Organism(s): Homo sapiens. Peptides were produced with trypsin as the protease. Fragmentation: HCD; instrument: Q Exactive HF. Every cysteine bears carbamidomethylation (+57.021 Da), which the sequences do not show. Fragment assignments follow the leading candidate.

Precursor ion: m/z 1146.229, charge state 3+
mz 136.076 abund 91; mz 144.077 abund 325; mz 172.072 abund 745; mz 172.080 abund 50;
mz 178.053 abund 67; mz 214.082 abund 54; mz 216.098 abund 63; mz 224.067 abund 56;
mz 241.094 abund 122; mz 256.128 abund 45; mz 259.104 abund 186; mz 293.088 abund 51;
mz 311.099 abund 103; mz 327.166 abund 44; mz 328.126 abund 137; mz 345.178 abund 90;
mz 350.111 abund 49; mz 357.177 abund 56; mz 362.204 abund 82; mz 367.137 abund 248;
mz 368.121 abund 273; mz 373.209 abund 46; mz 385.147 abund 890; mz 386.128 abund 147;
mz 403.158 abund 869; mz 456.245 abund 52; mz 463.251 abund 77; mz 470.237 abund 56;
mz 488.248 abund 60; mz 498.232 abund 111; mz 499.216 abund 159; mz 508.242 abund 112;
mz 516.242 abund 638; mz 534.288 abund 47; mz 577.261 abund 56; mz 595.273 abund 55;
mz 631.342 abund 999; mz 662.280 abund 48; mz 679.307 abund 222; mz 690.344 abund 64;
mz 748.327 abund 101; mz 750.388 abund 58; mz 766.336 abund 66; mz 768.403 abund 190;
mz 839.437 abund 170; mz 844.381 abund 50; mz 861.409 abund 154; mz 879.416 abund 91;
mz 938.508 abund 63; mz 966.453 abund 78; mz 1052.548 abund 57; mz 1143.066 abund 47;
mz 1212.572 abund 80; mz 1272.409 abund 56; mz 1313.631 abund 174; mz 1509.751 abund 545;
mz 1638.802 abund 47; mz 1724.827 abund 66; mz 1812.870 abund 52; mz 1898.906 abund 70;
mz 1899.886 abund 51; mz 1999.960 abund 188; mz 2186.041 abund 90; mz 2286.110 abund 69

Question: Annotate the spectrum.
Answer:
362.204	y3+
463.251	y4+
534.288	y5+
631.342	y6+
768.403	y7+
839.437	y8+
938.508	y9+
1052.548	y10+
1212.572	y11+
1313.631	y12+
1509.751	y14+
1724.827	y16+
1898.906	y18+
1999.960	y19+
2186.041	y21+
1143.066	y22++
172.072	b1+
259.104	b2+
403.158	b4+
516.242	b5+
679.307	b6+
766.336	b7+
879.416	b8+
966.453	b9+
345.178	y3-NH3+
750.388	y7-H2O+
241.094	b2-H2O+
328.126	b3-H2O+
385.147	b4-H2O+
386.128	b4-NH3+
498.232	b5-H2O+
499.216	b5-NH3+
662.280	b6-NH3+
748.327	b7-H2O+
861.409	b8-H2O+
144.077	a1+
488.248	a5+
216.098	internal-SQ
373.209	internal-SSVV
136.076	Imm-Y

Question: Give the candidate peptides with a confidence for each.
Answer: [Carbamyl]-QSSGLYSLSSVVSVTSSSQPVTCNVAHPATNTK
Estimated confidence: good, 90%

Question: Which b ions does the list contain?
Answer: b1, b2, b4, b5, b6, b7, b8 and b9.

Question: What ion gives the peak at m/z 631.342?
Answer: At m/z 631.342: y6+, corresponding to the last 6 residues (PATNTK), charge 1+.

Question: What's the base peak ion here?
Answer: Assignment for m/z 631.342: y6+, i.e. the last 6 residues (PATNTK), charge 1+.